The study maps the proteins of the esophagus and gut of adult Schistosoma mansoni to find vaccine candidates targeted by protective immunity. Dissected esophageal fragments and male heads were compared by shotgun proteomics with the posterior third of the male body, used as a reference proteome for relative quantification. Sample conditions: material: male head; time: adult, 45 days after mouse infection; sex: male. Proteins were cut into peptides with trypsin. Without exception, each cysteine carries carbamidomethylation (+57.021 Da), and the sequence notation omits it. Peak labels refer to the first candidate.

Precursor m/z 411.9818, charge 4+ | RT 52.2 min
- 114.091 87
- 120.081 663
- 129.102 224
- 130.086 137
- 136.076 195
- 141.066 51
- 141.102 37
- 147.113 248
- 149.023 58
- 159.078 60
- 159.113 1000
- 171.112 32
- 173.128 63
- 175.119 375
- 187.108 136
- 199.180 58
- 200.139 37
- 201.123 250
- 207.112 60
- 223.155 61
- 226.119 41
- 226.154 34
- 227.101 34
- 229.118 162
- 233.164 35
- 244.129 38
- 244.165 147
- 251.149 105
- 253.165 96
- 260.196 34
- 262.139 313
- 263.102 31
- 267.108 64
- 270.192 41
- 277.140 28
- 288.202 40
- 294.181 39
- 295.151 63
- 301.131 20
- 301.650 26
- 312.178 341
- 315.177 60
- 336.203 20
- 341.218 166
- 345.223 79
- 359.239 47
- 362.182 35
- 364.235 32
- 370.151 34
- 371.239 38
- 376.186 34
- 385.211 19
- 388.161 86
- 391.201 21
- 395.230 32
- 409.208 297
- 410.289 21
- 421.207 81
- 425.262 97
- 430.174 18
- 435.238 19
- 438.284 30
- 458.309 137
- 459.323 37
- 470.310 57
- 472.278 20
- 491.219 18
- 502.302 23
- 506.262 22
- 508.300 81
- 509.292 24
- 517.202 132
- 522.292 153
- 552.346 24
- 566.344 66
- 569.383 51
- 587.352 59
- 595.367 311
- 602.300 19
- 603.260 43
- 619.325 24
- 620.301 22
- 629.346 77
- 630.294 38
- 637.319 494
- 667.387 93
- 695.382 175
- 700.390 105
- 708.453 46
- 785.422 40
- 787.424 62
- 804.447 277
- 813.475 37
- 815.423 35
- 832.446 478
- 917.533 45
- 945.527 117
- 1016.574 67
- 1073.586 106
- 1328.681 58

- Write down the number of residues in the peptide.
  14 residues long.

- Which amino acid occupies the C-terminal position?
  R, that is, arginine.

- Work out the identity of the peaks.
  {"y1": 175.12, "y2": 312.18, "y3": 425.26, "y5": 629.35, "y5 2+": 315.18, "y6": 700.39, "y7": 813.48, "b2": 270.19, "b4": 438.28, "b5": 566.34, "b6": 695.38, "b7": 832.45, "b8": 945.53, "b9": 1016.57, "b10": 1073.59, "y2-NH3": 295.15, "b2-NH3": 253.17, "b7-NH3": 815.42, "a4": 410.29, "a6": 667.39, "a7": 804.45, "a8": 917.53, "imm F": 120.08}

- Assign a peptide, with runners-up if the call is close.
  1. LRPAQEHLAGFIHR | 0.99

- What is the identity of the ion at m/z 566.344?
  That's b5 at m/z 566.344, in other words the first 5 residues (LRPAQ), charge 1+.